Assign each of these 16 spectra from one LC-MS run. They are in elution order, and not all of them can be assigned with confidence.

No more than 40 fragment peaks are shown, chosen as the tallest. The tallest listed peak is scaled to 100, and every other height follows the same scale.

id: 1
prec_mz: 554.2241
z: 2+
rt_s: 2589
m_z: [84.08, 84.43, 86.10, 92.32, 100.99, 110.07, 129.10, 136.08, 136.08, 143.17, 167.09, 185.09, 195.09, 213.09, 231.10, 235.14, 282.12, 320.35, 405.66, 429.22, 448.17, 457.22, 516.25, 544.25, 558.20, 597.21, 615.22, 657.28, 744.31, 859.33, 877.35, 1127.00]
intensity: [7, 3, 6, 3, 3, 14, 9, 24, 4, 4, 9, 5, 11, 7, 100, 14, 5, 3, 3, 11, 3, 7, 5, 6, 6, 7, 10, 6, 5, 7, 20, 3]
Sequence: YVGHSMSDPD
Match confidence: likely
Measured neutral mass: 1106.434 Da
Fragment annotation:
| m/z | ion |
|---|---|
| 110.07 | imm H |
| 136.08 | imm Y |
| 167.09 | int(GH-CO) |
| 195.09 | int(GH) |
| 213.09 | y2-H2O |
| 231.10 | y2 |
| 235.14 | a2 |
| 282.12 | int(GHS) |
| 429.22 | a4 |
| 457.22 | b4 |
| 516.25 | a5 |
| 544.25 | b5 |
| 657.28 | b6-H2O |
| 744.31 | b7-H2O |
| 859.33 | b8-H2O |
| 877.35 | b8 |

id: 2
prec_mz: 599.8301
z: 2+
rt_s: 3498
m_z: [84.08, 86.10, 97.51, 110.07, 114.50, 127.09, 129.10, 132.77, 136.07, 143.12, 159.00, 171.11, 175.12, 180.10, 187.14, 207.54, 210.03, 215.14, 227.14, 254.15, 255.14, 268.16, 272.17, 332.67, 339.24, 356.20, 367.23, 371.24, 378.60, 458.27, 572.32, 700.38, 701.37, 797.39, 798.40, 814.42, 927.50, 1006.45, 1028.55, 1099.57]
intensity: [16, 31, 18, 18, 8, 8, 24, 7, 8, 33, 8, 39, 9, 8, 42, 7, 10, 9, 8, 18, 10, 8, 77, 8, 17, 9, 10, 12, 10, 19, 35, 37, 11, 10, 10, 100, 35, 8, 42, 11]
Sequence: VATLNQNSVPR
Match confidence: likely
Measured neutral mass: 1197.646 Da
Fragment annotation:
| m/z | ion |
|---|---|
| 86.10 | imm L/I |
| 143.12 | a2 |
| 171.11 | b2 |
| 175.12 | y1 |
| 187.14 | int(TL-CO) |
| 215.14 | int(TL) |
| 254.15 | b3-H2O |
| 255.14 | y2-NH3 |
| 272.17 | y2 |
| 356.20 | int(LNQ) |
| 367.23 | b4-H2O |
| 371.24 | y3 |
| 458.27 | y4 |
| 572.32 | y5 |
| 700.38 | y6 |
| 797.39 | y7-NH3 |
| 798.40 | y7-NH3 13C |
| 814.42 | y7 |
| 927.50 | b9 |
| 1028.55 | y9 |
| 1099.57 | y10 |

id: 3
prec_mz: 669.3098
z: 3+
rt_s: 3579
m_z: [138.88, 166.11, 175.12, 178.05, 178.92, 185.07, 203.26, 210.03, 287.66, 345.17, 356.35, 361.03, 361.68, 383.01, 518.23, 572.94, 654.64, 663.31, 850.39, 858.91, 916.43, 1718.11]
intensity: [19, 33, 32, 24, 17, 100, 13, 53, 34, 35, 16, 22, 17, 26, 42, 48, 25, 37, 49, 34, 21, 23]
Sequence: TGMPLAREDASGMN(+0.98)NERR
Match confidence: likely
Other contenders: TGMPLAREDASGMNN(+0.98)ERR [unlikely]
Measured neutral mass: 2004.908 Da
Fragment annotation, assuming the first:
| m/z | ion |
|---|---|
| 166.11 | y2²⁺ |
| 175.12 | y1 |
| 287.66 | y4²⁺ |
| 345.17 | y5²⁺ |
| 518.23 | y9²⁺ |
| 572.94 | y15³⁺ |
| 663.31 | precursor-H2O³⁺ |
| 850.39 | y15-NH3²⁺ |
| 858.91 | y15²⁺ |

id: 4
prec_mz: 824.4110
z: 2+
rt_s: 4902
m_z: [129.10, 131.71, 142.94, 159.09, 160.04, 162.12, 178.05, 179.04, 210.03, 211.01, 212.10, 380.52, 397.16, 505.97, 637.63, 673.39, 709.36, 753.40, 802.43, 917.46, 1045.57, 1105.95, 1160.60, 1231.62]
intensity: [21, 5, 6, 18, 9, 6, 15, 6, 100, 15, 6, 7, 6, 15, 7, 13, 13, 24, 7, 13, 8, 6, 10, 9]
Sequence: GTAWADKDEGLSLQR isolated at M+1
Match confidence: confident
Modifications: none
Formula: C70H111N21O25
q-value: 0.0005
Measured neutral mass: 1646.807 Da (M+1 peak)
Fragment annotation:
| m/z | ion |
|---|---|
| 159.09 | imm W |
| 212.10 | b3-H2O |
| 673.39 | y6 |
| 709.36 | y12²⁺ |
| 802.43 | y7 |
| 917.46 | y8 |
| 1045.57 | y9 |
| 1160.60 | y10 |
| 1231.62 | y11 |

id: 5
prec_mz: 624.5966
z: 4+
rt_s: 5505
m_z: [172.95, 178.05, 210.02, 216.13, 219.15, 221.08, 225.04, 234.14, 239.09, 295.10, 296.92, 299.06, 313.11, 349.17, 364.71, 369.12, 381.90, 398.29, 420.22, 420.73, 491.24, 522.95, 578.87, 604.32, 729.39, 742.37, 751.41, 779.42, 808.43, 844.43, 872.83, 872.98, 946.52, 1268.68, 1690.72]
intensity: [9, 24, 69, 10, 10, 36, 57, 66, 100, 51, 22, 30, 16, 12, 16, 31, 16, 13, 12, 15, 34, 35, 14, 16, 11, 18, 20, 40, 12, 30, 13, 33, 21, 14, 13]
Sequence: FKQHGIQVGPVRAPATGFIAAN(+0.98)SK
Match confidence: probable
Modifications: deamidation on N22
Formula: C113H179N33O31
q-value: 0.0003
Measured neutral mass: 2494.357 Da
Fragment annotation:
| m/z | ion |
|---|---|
| 216.13 | y2-H2O |
| 234.14 | y2 |
| 349.17 | y3 |
| 491.24 | y5 |
| 604.32 | y6 |
| 779.42 | y16²⁺ |
| 872.98 | b17²⁺ |
| 946.52 | b18²⁺ |

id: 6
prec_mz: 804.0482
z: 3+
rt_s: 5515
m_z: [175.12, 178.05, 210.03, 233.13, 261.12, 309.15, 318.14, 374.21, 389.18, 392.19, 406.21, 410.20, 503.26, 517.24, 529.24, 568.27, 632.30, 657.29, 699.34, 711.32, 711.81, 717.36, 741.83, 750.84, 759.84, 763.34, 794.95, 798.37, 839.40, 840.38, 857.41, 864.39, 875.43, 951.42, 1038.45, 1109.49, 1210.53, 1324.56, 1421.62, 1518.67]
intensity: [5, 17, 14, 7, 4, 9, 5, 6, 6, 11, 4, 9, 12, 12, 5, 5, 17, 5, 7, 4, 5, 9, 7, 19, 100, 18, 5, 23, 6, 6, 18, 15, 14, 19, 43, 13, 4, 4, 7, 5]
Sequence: GTPYGAQSLP(+15.99)PNTASSTMEEAQR isolated at M+1
Match confidence: likely
Other contenders: GTPYGAQSLPP(+15.99)NTASSTMEEAQR isolated at M+1 [unlikely]
Measured neutral mass: 2409.123 Da (M+1 peak)
Fragment annotation, assuming the first:
| m/z | ion |
|---|---|
| 175.12 | y1 |
| 233.13 | int(PY-CO) |
| 261.12 | int(PY) |
| 318.14 | int(PYG) |
| 374.21 | y3 |
| 389.18 | int(PYGA) |
| 503.26 | y4 |
| 517.24 | int(PYGAQ) |
| 529.24 | b6-H2O |
| 632.30 | y5 |
| 657.29 | b7-H2O |
| 711.32 | y13²⁺ |
| 711.81 | y13²⁺ 13C |
| 763.34 | y6 |
| 857.41 | b9-H2O |
| 864.39 | y7 |
| 875.43 | b9 |
| 951.42 | y8 |
| 1038.45 | y9 |
| 1109.49 | y10 |
| 1210.53 | y11 |
| 1324.56 | y12 |
| 1421.62 | y13 |

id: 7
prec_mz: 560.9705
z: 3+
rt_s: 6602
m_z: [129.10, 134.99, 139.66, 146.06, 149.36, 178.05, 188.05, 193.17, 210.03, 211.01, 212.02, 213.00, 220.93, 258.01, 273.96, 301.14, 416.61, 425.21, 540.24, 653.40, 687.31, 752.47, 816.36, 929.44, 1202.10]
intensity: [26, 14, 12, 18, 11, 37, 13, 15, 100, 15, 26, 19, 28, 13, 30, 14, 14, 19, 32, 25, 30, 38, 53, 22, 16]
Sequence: LSGKGPIVLEFDSYR
Match confidence: probable
Modifications: none
Formula: C77H121N19O23
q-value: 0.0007
Measured neutral mass: 1679.890 Da
Cleavage: one end was not made by the enzyme
Fragment annotation:
| m/z | ion |
|---|---|
| 540.24 | y4 |
| 653.40 | b7 |
| 687.31 | y5 |
| 752.47 | b8 |
| 816.36 | y6 |
| 929.44 | y7 |

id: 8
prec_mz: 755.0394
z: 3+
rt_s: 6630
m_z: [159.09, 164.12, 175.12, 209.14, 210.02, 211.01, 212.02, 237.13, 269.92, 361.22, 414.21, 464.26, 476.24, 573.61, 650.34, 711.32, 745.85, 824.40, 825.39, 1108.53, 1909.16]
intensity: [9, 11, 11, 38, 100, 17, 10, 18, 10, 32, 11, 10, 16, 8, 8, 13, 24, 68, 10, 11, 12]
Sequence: HVLNWLNYDGNLPNHN(+0.98)SVR
Match confidence: probable
Modifications: deamidation on N16
Formula: C100H147N31O30
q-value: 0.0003
From protein: Uncharacterized protein (C3747_110g63, A0A2V2WDT7)
Position in protein: 278-296
Measured neutral mass: 2262.096 Da
Fragment annotation:
| m/z | ion |
|---|---|
| 159.09 | imm W |
| 175.12 | y1 |
| 209.14 | a2 |
| 237.13 | b2 |
| 361.22 | y3 |
| 414.21 | int(LNW) |
| 464.26 | b4 |
| 476.24 | y4 |
| 650.34 | b5 |
| 824.40 | y7 |

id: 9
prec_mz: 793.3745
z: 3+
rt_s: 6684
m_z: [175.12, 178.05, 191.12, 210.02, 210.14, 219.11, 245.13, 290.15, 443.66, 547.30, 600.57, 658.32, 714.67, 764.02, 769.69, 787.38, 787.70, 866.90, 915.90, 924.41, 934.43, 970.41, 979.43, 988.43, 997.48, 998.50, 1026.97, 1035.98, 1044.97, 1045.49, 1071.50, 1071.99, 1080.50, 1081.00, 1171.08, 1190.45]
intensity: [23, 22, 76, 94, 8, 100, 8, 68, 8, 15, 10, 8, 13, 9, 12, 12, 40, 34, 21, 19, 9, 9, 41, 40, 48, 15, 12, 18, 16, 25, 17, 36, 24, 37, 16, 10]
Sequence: AFALQDGGVLFSHPSHEQIMR and a potassium ion in place of a proton (+37.956 Da), position not fixed by the fragments
Match confidence: possible
Measured neutral mass: 2377.102 Da
Fragment annotation:
| m/z | ion |
|---|---|
| 175.12 | y1 |
| 191.12 | a2 |
| 219.11 | b2 |
| 290.15 | b3 |
| 547.30 | y4 |
| 658.32 | y5-H2O |
| 769.69 | y20³⁺ |
| 787.38 | precursor-H2O³⁺ |
| 787.70 | precursor-NH3³⁺ |
| 915.90 | y16-NH3²⁺ |
| 924.41 | y16²⁺ |
| 979.43 | y17-H2O²⁺ |
| 988.43 | y17²⁺ |
| 997.48 | y8 |
| 1035.98 | y18-H2O²⁺ |
| 1044.97 | y18²⁺ |
| 1071.50 | y19-H2O²⁺ |
| 1071.99 | y19-NH3²⁺ |
| 1080.50 | y19²⁺ |
| 1081.00 | y19²⁺ 13C |

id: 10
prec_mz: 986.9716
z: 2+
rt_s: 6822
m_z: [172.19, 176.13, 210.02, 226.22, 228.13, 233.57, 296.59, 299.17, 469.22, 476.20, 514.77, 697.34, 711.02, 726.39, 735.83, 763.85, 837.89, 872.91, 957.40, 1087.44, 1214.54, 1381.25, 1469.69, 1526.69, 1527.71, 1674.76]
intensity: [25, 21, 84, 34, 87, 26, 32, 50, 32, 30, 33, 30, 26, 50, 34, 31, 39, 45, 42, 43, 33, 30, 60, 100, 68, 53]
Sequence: GAVAFGPSAKEMELDMYR isolated at M+1
Match confidence: probable
Modifications: none
Formula: C86H134N22O27S2
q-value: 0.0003
Measured neutral mass: 1971.929 Da (M+1 peak)
Fragment annotation:
| m/z | ion |
|---|---|
| 228.13 | b3 |
| 299.17 | b4 |
| 469.22 | y3 |
| 697.34 | y5 |
| 763.85 | y13²⁺ |
| 872.91 | y15²⁺ |
| 957.40 | y7 |
| 1214.54 | y9 |
| 1469.69 | y12 |
| 1526.69 | y13 |

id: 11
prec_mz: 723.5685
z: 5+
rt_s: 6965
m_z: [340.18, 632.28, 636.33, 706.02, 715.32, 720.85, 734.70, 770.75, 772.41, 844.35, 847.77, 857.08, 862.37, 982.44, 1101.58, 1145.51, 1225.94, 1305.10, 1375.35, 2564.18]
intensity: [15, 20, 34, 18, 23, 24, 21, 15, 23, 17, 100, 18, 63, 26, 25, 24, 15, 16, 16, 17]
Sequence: SHPYFTEPLPELPHLNATKPVVYTC(+57.02)GTMKER isolated at M+1
Match confidence: probable
Modifications: carbamidomethylation on C25
Formula: C163H250N42O47S2
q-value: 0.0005
From protein: Large ribosomal subunit protein uL4m (ECC02_002975, A0A7J6YCQ1)
Position in protein: 82-112
Measured neutral mass: 3612.806 Da (M+1 peak)
Fragment annotation:
| m/z | ion |
|---|---|
| 340.18 | int(EPL) |
| 632.28 | b5 |
| 715.32 | b6-H2O |
| 720.85 | y12²⁺ |
| 734.70 | y19³⁺ |
| 772.41 | y20³⁺ |
| 844.35 | b7-H2O |
| 847.77 | y22³⁺ |
| 862.37 | b7 |
| 982.44 | y8 |
| 1101.58 | y19²⁺ |
| 1145.51 | y9 |

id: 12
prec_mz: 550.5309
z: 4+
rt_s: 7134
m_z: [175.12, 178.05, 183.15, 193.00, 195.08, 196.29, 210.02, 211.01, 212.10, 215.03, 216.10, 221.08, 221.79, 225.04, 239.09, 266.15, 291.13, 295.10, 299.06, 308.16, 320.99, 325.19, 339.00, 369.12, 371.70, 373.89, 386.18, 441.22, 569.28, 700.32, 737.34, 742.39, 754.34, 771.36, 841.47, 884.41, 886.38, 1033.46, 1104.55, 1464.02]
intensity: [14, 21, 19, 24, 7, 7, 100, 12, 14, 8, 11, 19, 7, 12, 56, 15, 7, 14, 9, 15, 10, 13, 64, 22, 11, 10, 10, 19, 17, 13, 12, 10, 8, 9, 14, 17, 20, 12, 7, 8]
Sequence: NPIPINRFNVFDAMQHER isolated at M+1
Match confidence: confident
Modifications: none
Formula: C97H148N30O27S
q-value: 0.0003
Measured neutral mass: 2198.094 Da (M+1 peak)
Fragment annotation:
| m/z | ion |
|---|---|
| 175.12 | y1 |
| 195.08 | b2-NH3 |
| 212.10 | b2 |
| 308.16 | b3-NH3 |
| 325.19 | b3 |
| 386.18 | y6²⁺ |
| 441.22 | y3 |
| 569.28 | y4 |
| 700.32 | y5 |
| 742.39 | int(PINRFN) |
| 754.34 | y6-NH3 |
| 771.36 | y6 |
| 886.38 | y7 |
| 1033.46 | y8 |

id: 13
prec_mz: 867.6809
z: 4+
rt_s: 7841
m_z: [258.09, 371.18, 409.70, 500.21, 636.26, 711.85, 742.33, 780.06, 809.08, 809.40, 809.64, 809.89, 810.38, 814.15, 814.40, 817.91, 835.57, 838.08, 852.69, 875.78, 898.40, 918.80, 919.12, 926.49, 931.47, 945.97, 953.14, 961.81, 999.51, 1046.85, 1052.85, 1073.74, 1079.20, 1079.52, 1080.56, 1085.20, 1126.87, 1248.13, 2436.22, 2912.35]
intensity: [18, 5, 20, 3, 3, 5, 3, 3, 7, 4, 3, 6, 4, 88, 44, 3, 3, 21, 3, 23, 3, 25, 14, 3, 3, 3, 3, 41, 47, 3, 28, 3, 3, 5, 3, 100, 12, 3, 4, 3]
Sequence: VNPC(+57.02)LEELSSYRQQQLVLAAYADAC(+57.02)AQGRR isolated at M+1
Match confidence: probable
Modifications: carbamidomethylation on C4 and carbamidomethylation on C25
Formula: C146H236N46O48S2
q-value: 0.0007
From protein: Uncharacterized protein (C3747_22g313, A0A2V2X822)
Position in protein: 75-104
Measured neutral mass: 3466.694 Da (M+1 peak)
Fragment annotation:
| m/z | ion |
|---|---|
| 258.09 | int(PC(+57.02)) |
| 371.18 | int(PC(+57.02)L) |
| 409.70 | y7²⁺ |
| 500.21 | int(PC(+57.02)LE) |
| 711.85 | y13²⁺ |
| 780.06 | y20³⁺ |
| 809.08 | y21³⁺ |
| 809.40 | y15-NH3²⁺ |
| 809.89 | y15-NH3²⁺ 13C |
| 814.15 | y28⁴⁺ |
| 817.91 | y15²⁺ |
| 838.08 | y22³⁺ |
| 875.78 | y23³⁺ |
| 918.80 | y24³⁺ |
| 945.97 | y17²⁺ |
| 961.81 | y25³⁺ |
| 999.51 | y26³⁺ |
| 1052.85 | y27³⁺ |
| 1085.20 | y28³⁺ |
| 1248.13 | y22-NH3²⁺ |

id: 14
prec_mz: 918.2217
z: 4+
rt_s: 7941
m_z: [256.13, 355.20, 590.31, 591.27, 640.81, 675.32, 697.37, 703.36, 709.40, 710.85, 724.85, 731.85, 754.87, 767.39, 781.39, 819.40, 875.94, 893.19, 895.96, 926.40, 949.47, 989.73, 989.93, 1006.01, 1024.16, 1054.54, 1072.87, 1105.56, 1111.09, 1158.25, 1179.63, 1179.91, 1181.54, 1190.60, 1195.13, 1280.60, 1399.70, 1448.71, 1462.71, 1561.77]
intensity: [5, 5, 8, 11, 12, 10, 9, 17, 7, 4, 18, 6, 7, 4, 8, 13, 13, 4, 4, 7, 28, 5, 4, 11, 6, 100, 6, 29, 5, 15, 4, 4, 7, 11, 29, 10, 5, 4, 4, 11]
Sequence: VPGTPEQRNWDPAIPLFLEDVDEQGRPPPSVGR isolated at M+1
Match confidence: probable
Modifications: none
Formula: C163H250N46O51
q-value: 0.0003
Measured neutral mass: 3668.858 Da (M+1 peak)
Fragment annotation:
| m/z | ion |
|---|---|
| 256.13 | int(PGT) |
| 355.20 | b4 |
| 590.31 | y11²⁺ |
| 640.81 | b11²⁺ |
| 697.37 | y13²⁺ |
| 703.36 | y19³⁺ |
| 709.40 | y7 |
| 724.85 | b13²⁺ |
| 754.87 | y14²⁺ |
| 781.39 | b14²⁺ |
| 819.40 | y15²⁺ |
| 875.94 | y16²⁺ |
| 949.47 | y17²⁺ |
| 1006.01 | y18²⁺ |
| 1054.54 | y19²⁺ |
| 1105.56 | y29³⁺ |
| 1111.09 | y20²⁺ |
| 1158.25 | y31³⁺ |
| 1179.63 | y11 |
| 1190.60 | y32³⁺ |
| 1195.13 | y22²⁺ |
| 1280.60 | b11 |
| 1448.71 | b13 |
| 1561.77 | b14 |

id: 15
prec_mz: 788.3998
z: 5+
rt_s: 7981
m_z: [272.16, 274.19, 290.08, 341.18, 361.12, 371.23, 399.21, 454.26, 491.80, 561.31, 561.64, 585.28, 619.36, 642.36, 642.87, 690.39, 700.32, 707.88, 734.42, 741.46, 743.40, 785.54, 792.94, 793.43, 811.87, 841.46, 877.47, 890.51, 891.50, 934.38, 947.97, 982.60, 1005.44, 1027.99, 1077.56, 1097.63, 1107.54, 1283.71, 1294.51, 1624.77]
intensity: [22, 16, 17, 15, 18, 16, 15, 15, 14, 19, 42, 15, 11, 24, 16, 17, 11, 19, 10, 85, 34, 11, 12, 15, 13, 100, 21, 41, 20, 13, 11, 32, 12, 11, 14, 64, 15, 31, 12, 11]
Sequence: SLASLYVRPPVTC(+57.02)YTDAC(+57.02)EAPVAMWN(+0.98)GAIPLKEVR isolated at M+2
Match confidence: probable
Modifications: carbamidomethylation on C13, carbamidomethylation on C18 and deamidation on N26
Formula: C175H275N45O52S3
Measured neutral mass: 3936.963 Da (M+2 peak)
Fragment annotation:
| m/z | ion |
|---|---|
| 272.16 | b3 |
| 274.19 | y2 |
| 290.08 | int(C(+57.02)E) |
| 341.18 | b4-H2O |
| 361.12 | int(AC(+57.02)E) |
| 371.23 | y6²⁺ |
| 399.21 | int(PVAM) |
| 454.26 | b5-H2O |
| 491.80 | y9²⁺ |
| 561.31 | y15³⁺ |
| 561.64 | y15³⁺ 13C |
| 642.36 | y11²⁺ |
| 642.87 | b12²⁺ |
| 707.88 | y12²⁺ |
| 741.46 | y6 |
| 743.40 | y13²⁺ |
| 792.94 | y14²⁺ |
| 793.43 | y14²⁺ 13C |
| 841.46 | y15²⁺ |
| 890.51 | b8 |
| 947.97 | b17²⁺ |
| 982.60 | y9 |
| 1027.99 | b18²⁺ |
| 1097.63 | y10 |
| 1283.71 | y11 |

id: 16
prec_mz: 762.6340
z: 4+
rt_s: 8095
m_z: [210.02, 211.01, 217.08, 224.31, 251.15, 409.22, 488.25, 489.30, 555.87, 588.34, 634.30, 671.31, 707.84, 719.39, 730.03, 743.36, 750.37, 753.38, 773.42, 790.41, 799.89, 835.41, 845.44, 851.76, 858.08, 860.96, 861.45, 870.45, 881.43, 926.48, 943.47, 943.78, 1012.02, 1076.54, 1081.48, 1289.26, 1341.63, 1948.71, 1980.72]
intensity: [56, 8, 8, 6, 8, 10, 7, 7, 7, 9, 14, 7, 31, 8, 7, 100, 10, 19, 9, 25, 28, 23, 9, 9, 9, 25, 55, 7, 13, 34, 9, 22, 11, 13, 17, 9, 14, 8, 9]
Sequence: HLYAQHPYAWFAIASESNVAAMEGLAAK isolated at M+1
Match confidence: probable
Modifications: none
Formula: C140H204N36O39S
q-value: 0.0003
Measured neutral mass: 3046.507 Da (M+1 peak)
Fragment annotation:
| m/z | ion |
|---|---|
| 217.08 | int(SE) |
| 251.15 | b2 |
| 588.34 | y6 |
| 634.30 | b10²⁺ |
| 707.84 | b11²⁺ |
| 719.39 | y7 |
| 743.36 | b12²⁺ |
| 750.37 | b6 |
| 790.41 | y8 |
| 799.89 | b13²⁺ |
| 835.41 | b14²⁺ |
| 861.45 | y9 |
| 943.78 | b26³⁺ |

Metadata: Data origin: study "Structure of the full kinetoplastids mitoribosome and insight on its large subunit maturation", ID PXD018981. Species in the dataset: Leishmania tarentolae and Trypanosoma cruzi cruzi. Proteins precipitated in cold ammonium acetate/methanol, digested with trypsin, analysed by nanoLC-MS/MS on a Q Exactive Plus with EASY-nanoLC 1000, label-free. Digestion was done with trypsin.